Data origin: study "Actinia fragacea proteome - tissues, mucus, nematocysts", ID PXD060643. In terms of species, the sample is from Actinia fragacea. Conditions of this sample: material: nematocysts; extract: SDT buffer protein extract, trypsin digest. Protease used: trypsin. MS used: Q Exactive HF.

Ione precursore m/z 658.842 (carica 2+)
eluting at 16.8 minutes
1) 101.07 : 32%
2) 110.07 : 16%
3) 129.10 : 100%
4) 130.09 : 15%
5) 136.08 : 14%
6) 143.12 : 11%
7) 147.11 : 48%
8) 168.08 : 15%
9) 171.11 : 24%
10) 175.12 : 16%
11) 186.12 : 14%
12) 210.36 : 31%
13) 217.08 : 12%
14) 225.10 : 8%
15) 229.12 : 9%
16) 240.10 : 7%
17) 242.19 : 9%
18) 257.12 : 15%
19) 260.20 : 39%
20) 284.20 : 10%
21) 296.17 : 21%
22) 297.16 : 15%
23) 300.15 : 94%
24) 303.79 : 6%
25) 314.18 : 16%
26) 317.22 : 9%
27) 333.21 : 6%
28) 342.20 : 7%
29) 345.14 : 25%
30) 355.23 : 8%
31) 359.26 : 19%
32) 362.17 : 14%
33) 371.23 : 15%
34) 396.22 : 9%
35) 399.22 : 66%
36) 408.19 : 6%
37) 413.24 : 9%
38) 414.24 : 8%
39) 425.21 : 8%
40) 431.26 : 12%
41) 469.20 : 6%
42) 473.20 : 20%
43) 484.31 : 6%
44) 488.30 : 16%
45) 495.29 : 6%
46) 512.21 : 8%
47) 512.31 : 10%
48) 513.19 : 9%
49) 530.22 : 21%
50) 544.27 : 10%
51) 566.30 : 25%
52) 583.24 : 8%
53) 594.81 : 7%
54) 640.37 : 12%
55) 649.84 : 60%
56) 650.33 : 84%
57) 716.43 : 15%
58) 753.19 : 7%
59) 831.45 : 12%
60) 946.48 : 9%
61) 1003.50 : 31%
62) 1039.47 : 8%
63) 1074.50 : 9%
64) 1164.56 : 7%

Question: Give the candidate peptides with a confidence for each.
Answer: QGKGDDTALNGIK [99%]

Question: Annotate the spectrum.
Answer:
  147.11 y1
  260.20 y2
  317.22 y3
  431.26 y4
  716.43 y7
  831.45 y8
  946.48 y9
  1003.50 y10
  566.30 y11^2
  594.81 y12^2
  314.18 b3
  129.10 y1-H2O
  130.09 y1-NH3
  242.19 y2-H2O
  414.24 y4-NH3
  168.08 b2-H2O
  296.17 b3-H2O
  297.16 b3-NH3
  469.20 b5-NH3
  583.24 b6-H2O
  1039.47 b11-H2O
  101.07 a1
  649.84 prec-H2O^2
  650.33 prec-NH3^2
  143.12 int. GI-CO
  171.11 int. GI
  186.12 int. GK
  217.08 int. DT